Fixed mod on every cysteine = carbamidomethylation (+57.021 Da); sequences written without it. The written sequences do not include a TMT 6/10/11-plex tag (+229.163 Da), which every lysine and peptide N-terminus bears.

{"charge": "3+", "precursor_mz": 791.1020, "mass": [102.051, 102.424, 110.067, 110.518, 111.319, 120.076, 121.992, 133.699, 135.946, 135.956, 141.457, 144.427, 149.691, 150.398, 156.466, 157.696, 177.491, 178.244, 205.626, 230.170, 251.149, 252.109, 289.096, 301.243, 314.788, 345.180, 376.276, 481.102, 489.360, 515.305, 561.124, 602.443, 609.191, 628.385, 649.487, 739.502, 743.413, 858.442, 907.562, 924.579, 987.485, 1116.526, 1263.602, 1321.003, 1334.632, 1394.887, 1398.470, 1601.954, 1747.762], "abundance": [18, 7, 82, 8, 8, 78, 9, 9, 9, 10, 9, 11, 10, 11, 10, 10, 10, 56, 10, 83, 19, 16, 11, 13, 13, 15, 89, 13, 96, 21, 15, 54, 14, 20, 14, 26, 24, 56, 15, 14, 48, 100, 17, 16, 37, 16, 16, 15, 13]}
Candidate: DGLLDDEEFALANHLIK
Reliability: 99%
Elemental formula: C101[13C]8H173N23[15N]2O33
Precursor error: +0.2 ppm
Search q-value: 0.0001
Order not fixed by the main ion series: D1-L3, A12-N13
Annotated peaks: 230.170 (tag ion); 251.149 (int(HL)); 252.109 (int(NH)); 376.276 (y1); 489.360 (y2); 515.305 (b3); 602.443 (y3); 628.385 (b4); 739.502 (y4); 743.413 (b5); 858.442 (b6); 907.562 (y6-NH3); 924.579 (y6); 987.485 (b7); 1116.526 (b8); 1263.602 (b9); 1334.632 (b10)

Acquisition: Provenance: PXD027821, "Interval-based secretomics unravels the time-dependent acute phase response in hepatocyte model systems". The biological source of the sample is Homo sapiens. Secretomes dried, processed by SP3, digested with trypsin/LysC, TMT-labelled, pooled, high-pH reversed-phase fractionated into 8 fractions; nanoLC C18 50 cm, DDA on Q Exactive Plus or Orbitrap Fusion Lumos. Conditions of this sample: material: secretome (cell culture supernatant). Digestion protease: trypsin.